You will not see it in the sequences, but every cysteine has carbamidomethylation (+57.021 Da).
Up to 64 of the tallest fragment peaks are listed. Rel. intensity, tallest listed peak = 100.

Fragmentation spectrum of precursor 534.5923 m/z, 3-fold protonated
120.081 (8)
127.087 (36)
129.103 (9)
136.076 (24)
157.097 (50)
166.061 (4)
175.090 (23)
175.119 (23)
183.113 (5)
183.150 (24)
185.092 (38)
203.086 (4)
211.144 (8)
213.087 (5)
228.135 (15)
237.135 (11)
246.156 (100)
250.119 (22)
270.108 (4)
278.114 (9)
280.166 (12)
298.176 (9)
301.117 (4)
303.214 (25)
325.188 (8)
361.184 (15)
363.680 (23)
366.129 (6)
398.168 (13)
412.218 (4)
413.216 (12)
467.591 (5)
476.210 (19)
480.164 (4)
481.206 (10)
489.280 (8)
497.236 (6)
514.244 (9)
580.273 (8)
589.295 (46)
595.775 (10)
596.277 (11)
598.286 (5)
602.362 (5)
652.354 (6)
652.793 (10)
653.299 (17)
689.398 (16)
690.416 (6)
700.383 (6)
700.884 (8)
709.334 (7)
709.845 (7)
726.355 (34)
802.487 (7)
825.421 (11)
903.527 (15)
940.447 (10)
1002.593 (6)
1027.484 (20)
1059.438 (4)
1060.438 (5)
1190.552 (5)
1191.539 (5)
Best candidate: SPLNYSDVHLDDAR 0.99
Modifications: none
Formula: C68H104N20O25
Mass error: +4.3 ppm
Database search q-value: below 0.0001
Stretches of unproven order: S1-P2
Fragment assignments: {"y1": 175.119, "y2": 246.156, "y3": 361.184, "y4": 476.210, "y5": 589.295, "y6": 726.355, "y6++": 363.680, "y7": 825.421, "y7++": 413.216, "y8": 940.447, "y9": 1027.484, "y9++": 514.244, "y10": 1190.552, "y10++": 595.775, "y11++": 652.793, "y12++": 709.334, "b2": 185.092, "b3": 298.176, "b4": 412.218, "b3-H2O": 280.166, "a2": 157.097, "internal-PL-CO": 183.150, "internal-PL": 211.144, "internal-LN": 228.135, "internal-VH": 237.135, "internal-NY-CO": 250.119, "internal-NY": 278.114, "internal-PLN": 325.188, "internal-YSD": 366.129, "internal-HLDD": 481.206, "imm Y": 136.076, "y10++ iso1": 596.277}
Another precursor seems to contribute: AMPDGQVTLSLADKR (3+, m/z 534.62): b2 203.086, y2 303.214, y4 489.280, y5 602.362, y6 689.398, y8 903.527, y9 1002.593

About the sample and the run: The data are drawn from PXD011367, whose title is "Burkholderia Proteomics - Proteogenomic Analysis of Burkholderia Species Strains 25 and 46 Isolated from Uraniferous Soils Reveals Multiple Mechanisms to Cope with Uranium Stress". Organism: Burkholderia sp. H5.7(2011). Sample conditions: strain: SRS-46; genome: SAMN08567954; material: cells; treatment: untreated (no uranium); dose: 0 µM uranium; time: 1 day; medium: 4 M medium with 0.04% yeast extract. For digestion, trypsin was used. Instrument of acquisition: Q Exactive.